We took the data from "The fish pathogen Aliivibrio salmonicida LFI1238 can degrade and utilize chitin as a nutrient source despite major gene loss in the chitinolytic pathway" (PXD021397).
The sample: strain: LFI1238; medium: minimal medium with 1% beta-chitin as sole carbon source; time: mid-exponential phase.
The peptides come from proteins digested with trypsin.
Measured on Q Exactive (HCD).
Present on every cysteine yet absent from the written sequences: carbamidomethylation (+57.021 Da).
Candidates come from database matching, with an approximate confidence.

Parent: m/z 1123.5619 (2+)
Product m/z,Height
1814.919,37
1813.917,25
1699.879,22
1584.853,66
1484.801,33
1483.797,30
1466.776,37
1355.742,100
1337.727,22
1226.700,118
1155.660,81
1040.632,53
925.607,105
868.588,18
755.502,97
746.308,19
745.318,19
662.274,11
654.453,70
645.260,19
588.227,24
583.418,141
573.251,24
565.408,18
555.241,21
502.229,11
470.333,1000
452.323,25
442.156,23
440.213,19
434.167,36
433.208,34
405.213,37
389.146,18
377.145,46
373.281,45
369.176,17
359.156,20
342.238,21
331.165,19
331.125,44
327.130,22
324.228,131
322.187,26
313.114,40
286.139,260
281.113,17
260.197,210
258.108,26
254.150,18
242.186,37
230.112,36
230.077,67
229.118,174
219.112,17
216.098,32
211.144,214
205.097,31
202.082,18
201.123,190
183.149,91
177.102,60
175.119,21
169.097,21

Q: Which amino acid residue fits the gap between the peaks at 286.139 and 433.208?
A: Here the gap is 147.069, a match for phenylalanine (F) with its residue mass of 147.068.

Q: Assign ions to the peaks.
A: {"177.102": "internal-GF-CO", "183.149": "internal-LP-CO", "201.123": "a2", "202.082": "internal-NN(deam)-CO", "205.097": "internal-GF", "211.144": "internal-LP", "229.118": "b2", "230.077": "internal-NN(deam)", "230.112": "internal-TQ", "242.186": "y2-H2O", "258.108": "internal-QE", "260.197": "y2", "286.139": "b3", "313.114": "internal-NN(deam)T-H2O", "324.228": "internal-LPL", "331.125": "internal-NN(deam)T", "359.156": "internal-TQE", "373.281": "y3", "377.145": "internal-FNN(deam)", "405.213": "a4", "433.208": "b4", "434.167": "internal-GFNN(deam)", "452.323": "y4-H2O", "470.333": "y4", "583.418": "y5", "654.453": "y6", "662.274": "b6", "745.318": "b7-H2O", "755.502": "y7", "868.588": "y8", "925.607": "y9", "1040.632": "y10", "1155.660": "y11", "1226.700": "y12", "1337.727": "y13-H2O", "1355.742": "y13", "1466.776": "y14-NH3", "1483.797": "y14", "1484.801": "y14 iso1", "1584.853": "y15", "1699.879": "y16", "1813.917": "y17", "1814.919": "y17 iso1"}

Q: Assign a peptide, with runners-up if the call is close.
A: DLGFNN(deam)TQEADDGLTALPLLK
Estimated confidence: probable, 90%
Could also be: DLGFN(deam)NTQEADDGLTALPLLK [outside chance, 10%]
These differ only in where the modification sits.